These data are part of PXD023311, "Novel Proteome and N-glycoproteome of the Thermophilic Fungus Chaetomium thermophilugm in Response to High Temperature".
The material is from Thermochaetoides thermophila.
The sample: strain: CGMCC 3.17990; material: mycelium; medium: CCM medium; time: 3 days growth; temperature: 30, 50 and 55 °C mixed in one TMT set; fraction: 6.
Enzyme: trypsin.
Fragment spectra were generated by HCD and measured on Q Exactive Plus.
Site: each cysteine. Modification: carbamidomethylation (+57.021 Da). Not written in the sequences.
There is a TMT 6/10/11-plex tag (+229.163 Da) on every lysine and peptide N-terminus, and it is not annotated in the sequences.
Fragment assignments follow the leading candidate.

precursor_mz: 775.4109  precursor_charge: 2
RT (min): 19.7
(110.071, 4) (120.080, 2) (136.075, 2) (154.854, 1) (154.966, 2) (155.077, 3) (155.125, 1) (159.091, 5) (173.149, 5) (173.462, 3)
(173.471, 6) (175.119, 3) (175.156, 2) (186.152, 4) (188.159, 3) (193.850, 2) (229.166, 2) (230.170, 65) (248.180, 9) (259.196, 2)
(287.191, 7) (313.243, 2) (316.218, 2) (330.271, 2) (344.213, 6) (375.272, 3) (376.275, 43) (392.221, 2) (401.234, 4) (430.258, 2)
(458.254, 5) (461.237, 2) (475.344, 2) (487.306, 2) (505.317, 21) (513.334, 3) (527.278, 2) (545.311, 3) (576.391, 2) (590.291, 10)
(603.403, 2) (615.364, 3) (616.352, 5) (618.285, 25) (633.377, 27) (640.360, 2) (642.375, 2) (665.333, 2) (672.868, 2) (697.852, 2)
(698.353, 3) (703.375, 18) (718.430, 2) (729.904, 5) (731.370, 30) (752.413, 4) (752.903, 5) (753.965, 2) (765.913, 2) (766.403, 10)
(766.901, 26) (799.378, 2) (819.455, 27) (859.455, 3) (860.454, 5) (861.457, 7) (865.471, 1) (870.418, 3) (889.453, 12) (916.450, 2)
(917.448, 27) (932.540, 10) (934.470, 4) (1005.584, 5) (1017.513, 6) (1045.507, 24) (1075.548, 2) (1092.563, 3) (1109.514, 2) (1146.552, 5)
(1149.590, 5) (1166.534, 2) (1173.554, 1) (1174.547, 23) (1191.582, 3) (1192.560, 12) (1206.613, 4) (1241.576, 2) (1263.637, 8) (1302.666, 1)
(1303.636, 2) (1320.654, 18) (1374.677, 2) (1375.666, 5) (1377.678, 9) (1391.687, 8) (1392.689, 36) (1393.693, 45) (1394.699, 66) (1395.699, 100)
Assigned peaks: 159.091 -> immonium W; 230.170 -> intact tag; 259.196 -> a1+; 287.191 -> b1+; 316.218 -> a2+; 344.213 -> b2+; 376.275 -> y1+; 401.234 -> b3+; 430.258 -> a4+; 458.254 -> b4+; 487.306 -> y2-H2O+; 505.317 -> y2+; 590.291 -> a5+; 615.364 -> y3-H2O+; 616.352 -> y3-NH3+; 618.285 -> b5+; 633.377 -> y3+; 703.375 -> a6+; 731.370 -> b6+; 766.403 -> parent-H2O++; 766.901 -> parent-NH3++; 819.455 -> y4+; 889.453 -> a7+; 917.448 -> b7+; 932.540 -> y5+; 1017.513 -> a8+; 1045.507 -> b8+; 1075.548 -> y6-NH3+; 1092.563 -> y6+; 1146.552 -> a9+; 1149.590 -> y7+; 1174.547 -> b9+; 1206.613 -> y8+; 1263.637 -> y9+
ID: GGGGCLWQEK
Estimated probability: 0.99
Also possible: none
Calculated monoisotopic mass: 1548.8124 Da | Error: -3.4 ppm | Explained intensity: 51% | Backbone bonds with an ion: 9 of 9 | Precursor neutral mass: 1548.807 Da | Stretches of unproven order: none